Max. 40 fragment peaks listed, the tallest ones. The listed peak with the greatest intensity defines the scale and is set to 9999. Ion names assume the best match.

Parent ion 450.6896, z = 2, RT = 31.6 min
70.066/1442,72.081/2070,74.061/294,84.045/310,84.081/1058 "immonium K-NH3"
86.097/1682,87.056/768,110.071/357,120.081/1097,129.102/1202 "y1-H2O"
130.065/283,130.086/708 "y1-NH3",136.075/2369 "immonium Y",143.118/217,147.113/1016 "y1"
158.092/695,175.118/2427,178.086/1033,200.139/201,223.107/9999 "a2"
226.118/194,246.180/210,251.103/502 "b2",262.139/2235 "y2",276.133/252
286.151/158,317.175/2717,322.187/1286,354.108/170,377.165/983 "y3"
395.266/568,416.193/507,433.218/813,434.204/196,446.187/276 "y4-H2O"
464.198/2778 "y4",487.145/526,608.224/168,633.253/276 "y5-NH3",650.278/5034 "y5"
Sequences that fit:
1. SYWSDDK | secure
Modifications: none | Chemical formula: C40H53N9O15 | Mass error: -1.6 ppm | Intensity explained: 58% | Cleavages seen: 5 of 6 | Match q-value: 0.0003 | Neutral mass: 899.365 Da

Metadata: The biological material was derived from Schistosoma mansoni. The sample: material: esophageal fragment of adult worm; time: adult, 45 days after mouse infection. Proteins were cut into peptides with trypsin. Acquisition was done on Q Exactive HF.